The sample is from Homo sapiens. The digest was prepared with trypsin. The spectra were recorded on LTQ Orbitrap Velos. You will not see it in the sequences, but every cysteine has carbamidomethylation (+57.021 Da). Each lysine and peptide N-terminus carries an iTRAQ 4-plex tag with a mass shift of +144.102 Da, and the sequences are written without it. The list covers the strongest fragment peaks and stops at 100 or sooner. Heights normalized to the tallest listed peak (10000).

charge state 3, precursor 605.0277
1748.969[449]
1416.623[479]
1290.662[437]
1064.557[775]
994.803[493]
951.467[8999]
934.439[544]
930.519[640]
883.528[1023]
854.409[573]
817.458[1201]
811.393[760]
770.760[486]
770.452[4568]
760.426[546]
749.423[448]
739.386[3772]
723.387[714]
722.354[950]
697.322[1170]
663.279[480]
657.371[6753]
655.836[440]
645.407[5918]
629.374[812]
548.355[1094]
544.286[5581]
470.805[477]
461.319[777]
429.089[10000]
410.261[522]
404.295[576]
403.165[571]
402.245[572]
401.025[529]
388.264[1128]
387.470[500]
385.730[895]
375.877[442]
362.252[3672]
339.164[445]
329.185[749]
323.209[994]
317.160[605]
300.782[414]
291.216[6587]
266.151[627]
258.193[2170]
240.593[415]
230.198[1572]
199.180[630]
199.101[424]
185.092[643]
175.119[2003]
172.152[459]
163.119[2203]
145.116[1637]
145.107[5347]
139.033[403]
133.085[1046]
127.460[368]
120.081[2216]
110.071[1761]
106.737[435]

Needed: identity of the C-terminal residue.
K, that is, lysine.

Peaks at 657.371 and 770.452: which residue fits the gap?
The gap is 113.081, which matches leucine or isoleucine (L/I), residue mass 113.084.

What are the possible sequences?
- GDINILLIGDPSVAK, 99%

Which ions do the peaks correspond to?
291.216 (y1) | 317.160 (b2) | 323.209 (y5++) | 362.252 (y2) | 402.245 (a3) | 461.319 (y3) | 544.286 (b4) | 548.355 (y4) | 629.374 (a5) | 645.407 (y5) | 657.371 (b5) | 760.426 (y6) | 770.452 (b6) | 817.458 (y7) | 883.528 (b7)